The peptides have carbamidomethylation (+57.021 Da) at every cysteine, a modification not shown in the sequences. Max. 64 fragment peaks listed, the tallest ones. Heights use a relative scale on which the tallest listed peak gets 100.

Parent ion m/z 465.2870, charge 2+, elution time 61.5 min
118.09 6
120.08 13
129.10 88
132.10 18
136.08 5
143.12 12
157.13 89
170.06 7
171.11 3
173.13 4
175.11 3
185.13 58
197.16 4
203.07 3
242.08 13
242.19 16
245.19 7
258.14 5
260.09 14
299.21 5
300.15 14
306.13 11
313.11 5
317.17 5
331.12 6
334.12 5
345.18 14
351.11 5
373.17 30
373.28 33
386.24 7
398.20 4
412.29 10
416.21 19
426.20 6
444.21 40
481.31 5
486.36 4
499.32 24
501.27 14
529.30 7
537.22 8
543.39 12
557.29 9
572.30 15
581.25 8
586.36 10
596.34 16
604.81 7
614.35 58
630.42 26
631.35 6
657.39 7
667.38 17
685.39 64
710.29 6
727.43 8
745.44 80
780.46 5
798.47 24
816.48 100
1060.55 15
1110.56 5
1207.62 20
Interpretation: IADSGLKIL, almost certain, 99%
Calculated mass: 928.5593 Da
Mass error: +0.1 ppm
Cleavages seen: 8 of 8
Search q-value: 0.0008
Observed mass: 928.559 Da
Matched peaks: y1 = 132.10, internal-GL-28 = 143.12, a2 = 157.13, internal-GL = 171.11, b2 = 185.13, internal-DS = 203.07, internal-DSG-18 = 242.08, internal-LK = 242.19, y2 = 245.19, internal-SGL = 258.14, internal-DSG = 260.09, internal-GLK = 299.21, b3 = 300.15, internal-ADSG = 331.12, internal-DSGL = 373.17, y3 = 373.28, internal-SGLK = 386.24, internal-GLKI = 412.29, a5 = 416.21, b5-18 = 426.20, b5 = 444.21, y4 = 486.36, a6 = 529.30, y5 = 543.39, b6 = 557.29, y6 = 630.42, a7 = 657.39, b7-18 = 667.38, b7 = 685.39, y7-18 = 727.43, y7 = 745.44, b8-18 = 780.46, b8 = 798.47, y8 = 816.48

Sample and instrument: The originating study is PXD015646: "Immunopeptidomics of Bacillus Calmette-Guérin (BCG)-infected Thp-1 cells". PMA-differentiated THP-1 cells infected with BCG-GFP; lysis, immunoprecipitation with W6/32 (HLA class I), acid elution, RP-HPLC cleanup into two pooled fractions (odd/even); nanoLC-MS/MS on Orbitrap Fusion Lumos, HCD, searched with no enzyme specificity. Sample details: organism: Homo sapiens infected with Mycobacterium bovis BCG; strain: THP-1; material: macrophage-like cells (PMA-differentiated); treatment: infection with BCG-GFP; extract: HLA class I-bound peptides (W6/32 immunoprecipitation); fraction: pooled even HPLC fractions. No protease was used to prepare these peptides. Source instrument: Orbitrap Fusion Lumos.